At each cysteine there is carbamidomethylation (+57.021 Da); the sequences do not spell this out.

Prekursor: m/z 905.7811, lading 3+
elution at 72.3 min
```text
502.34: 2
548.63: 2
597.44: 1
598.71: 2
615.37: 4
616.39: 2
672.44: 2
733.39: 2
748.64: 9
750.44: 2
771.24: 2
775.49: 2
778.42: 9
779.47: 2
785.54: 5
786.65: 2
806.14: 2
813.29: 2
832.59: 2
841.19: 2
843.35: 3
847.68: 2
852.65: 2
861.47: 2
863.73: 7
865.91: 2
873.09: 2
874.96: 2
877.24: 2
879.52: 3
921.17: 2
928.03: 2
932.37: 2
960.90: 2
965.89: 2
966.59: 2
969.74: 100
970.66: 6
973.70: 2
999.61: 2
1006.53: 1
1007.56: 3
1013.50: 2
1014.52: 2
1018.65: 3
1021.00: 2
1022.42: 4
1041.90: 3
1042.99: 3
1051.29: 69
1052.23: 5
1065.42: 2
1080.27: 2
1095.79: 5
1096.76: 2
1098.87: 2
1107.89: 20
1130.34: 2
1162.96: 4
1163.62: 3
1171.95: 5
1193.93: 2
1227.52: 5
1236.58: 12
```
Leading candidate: LMEQLYPDDDERDPNVIEVLVGR (confident, 99%)
Molecular formula: C117H187N31O41S | Error: -0.2 ppm | Intensity explained: 70% | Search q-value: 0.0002 | Residues whose order the peaks leave open: L1-M2, E3-Q4, E11-D13, P14-V16, E18-R23
Annotated peaks:
| m/z | ion |
|---|---|
| 615.37 | b5 |
| 616.39 | b5 isotope |
| 748.64 | y13^2+ |
| 778.42 | b6 |
| 779.47 | b6 isotope |
| 785.54 | y7 |
| 786.65 | y7 isotope |
| 863.73 | y15^2+ |
| 921.17 | y16^2+ |
| 965.89 | b16^2+ |
| 969.74 | y17^2+ |
| 1022.42 | b17^2+ |
| 1051.29 | y18^2+ |
| 1095.79 | y10 |
| 1096.76 | y10 isotope |
| 1107.89 | y19^2+ |
| 1236.58 | y21^2+ |

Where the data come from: Proteolytic enzyme: trypsin. Fragment masses are of low resolution, good to about 0.5 m/z.